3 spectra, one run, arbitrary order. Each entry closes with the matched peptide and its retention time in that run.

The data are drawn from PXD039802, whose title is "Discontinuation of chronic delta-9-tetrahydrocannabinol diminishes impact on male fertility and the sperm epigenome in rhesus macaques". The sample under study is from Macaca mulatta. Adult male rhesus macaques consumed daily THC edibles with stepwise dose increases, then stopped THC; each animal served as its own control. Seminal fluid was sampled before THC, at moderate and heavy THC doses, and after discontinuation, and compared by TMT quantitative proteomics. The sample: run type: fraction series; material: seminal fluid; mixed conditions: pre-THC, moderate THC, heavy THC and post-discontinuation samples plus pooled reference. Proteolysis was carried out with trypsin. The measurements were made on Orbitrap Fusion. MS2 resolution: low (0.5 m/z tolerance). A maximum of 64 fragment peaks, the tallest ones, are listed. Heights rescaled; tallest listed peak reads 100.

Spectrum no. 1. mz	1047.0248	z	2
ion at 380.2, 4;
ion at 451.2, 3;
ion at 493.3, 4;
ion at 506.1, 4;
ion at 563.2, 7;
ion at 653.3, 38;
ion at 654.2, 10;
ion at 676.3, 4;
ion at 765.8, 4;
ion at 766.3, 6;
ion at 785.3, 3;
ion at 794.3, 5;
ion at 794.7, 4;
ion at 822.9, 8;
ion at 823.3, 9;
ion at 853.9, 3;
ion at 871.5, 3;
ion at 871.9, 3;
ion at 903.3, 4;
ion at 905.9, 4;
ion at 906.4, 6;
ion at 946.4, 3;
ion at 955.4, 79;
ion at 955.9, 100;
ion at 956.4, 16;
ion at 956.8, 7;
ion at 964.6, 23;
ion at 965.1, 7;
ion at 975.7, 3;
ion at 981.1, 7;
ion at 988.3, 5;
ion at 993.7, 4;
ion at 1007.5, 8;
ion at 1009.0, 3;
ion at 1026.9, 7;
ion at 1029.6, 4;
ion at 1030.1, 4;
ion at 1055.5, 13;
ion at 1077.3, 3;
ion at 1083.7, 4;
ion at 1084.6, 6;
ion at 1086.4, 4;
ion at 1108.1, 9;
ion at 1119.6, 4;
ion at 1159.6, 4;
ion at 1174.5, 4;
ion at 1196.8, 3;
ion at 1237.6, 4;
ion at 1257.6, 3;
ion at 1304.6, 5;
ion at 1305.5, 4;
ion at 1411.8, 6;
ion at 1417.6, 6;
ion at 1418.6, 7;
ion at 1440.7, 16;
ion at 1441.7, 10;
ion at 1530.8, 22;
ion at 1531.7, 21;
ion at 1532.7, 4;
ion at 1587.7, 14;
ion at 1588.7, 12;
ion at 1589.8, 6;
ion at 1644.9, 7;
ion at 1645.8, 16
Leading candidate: [TMTpro]-STC[Carbamidomethyl]PPC[Carbamidomethyl]PAELLGGPSVF
Posterior probability: 99%
Fragment matches: b2 493.3, y5 506.1, y6 563.2, b3 653.3, b3 13C 654.2, y7 676.3, b6 1007.5, b9 1304.6, b9 13C 1305.5, b10 1417.6, b10 13C 1418.6, y14 1440.7, y14 13C 1441.7, b11 1530.8, b11 13C 1531.7, b12 1587.7, b12 13C 1588.7, b13 1644.9
Eluted at 112.8 min

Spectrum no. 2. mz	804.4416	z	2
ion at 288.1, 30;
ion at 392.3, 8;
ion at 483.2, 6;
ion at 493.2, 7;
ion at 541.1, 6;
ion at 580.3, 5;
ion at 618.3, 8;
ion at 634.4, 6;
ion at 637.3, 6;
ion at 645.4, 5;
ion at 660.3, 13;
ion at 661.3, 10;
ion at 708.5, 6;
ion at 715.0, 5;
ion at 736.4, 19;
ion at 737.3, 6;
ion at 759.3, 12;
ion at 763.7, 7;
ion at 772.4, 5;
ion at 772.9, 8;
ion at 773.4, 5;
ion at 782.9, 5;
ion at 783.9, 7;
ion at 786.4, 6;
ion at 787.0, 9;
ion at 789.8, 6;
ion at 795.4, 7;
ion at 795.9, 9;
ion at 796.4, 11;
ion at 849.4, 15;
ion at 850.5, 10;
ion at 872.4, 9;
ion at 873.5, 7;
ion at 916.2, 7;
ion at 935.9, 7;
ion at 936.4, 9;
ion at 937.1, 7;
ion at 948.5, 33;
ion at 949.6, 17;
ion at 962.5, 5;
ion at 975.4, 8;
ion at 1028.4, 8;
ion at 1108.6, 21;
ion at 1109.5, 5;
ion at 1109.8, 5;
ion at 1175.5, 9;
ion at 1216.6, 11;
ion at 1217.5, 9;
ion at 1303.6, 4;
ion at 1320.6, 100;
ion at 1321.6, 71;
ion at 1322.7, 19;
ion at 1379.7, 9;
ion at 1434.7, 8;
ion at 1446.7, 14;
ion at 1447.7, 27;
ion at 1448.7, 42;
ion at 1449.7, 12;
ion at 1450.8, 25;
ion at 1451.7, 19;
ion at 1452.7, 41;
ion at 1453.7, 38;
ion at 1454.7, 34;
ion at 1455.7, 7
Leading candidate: [TMTpro]-STSGVLVC[Carbamidomethyl]PDLR
Posterior probability: 99%
Fragment matches: y2 288.1, b1 392.3, y4-NH3 483.2, b2 493.2, b3 580.3, b4 637.3, y5 660.3, a5 708.5, b5 736.4, b5 13C 737.3, y6 759.3, precursor-H2O++ 795.4, b6 849.4, b6 13C 850.5, y7 872.4, b7 948.5, b7 13C 949.6, y9 1028.4, b8 1108.6, b8 13C 1109.5, y11 1216.6, y11 13C 1217.5, b10-NH3 1303.6, b10 1320.6, b10 13C 1321.6
Eluted at 68.7 min

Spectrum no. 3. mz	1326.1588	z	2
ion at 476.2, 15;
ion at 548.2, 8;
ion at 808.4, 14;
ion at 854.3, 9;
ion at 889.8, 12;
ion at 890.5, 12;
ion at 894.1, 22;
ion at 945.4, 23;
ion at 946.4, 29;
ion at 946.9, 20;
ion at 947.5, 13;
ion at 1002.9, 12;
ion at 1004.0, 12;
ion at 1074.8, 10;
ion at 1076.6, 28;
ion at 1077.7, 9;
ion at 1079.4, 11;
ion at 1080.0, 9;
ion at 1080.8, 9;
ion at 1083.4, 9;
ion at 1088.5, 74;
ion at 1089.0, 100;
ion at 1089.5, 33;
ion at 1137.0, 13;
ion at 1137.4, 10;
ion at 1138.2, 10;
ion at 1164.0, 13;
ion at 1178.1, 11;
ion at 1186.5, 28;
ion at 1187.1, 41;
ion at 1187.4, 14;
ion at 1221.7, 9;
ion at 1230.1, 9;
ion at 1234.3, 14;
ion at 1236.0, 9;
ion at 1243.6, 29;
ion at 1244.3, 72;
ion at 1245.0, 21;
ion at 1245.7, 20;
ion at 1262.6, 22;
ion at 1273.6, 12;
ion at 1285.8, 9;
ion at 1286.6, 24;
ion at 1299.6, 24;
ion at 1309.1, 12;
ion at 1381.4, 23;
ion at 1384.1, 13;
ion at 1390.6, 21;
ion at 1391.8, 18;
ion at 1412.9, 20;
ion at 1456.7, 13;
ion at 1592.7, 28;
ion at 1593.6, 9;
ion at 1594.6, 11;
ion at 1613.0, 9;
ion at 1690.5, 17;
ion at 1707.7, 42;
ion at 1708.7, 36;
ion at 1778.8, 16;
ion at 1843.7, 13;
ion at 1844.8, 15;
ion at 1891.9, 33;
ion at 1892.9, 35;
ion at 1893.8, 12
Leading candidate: [TMTpro]-ENFLHMSVQSDDALLGNPVNF
Posterior probability: 99%
Fragment matches: y4 476.2, b2 548.2, b4 808.4, b12++ 854.3, b13++ 889.8, b5 945.4, b14++ 946.4, b15++ 1002.9, b6 1076.6, b6 13C 1077.7, b17++ 1089.0, b18++ 1137.0, b19++ 1187.1, y12-H2O or b20++ 1243.6, b8-NH3 1245.7, b8 1262.6, b9 1390.6, b11 1592.7, b11 13C 1593.6, b12 1707.7, b12 13C 1708.7, b13 1778.8, y17 1843.7, y17 13C 1844.8, b14 1891.9, b14 13C 1892.9
Eluted at 112.1 min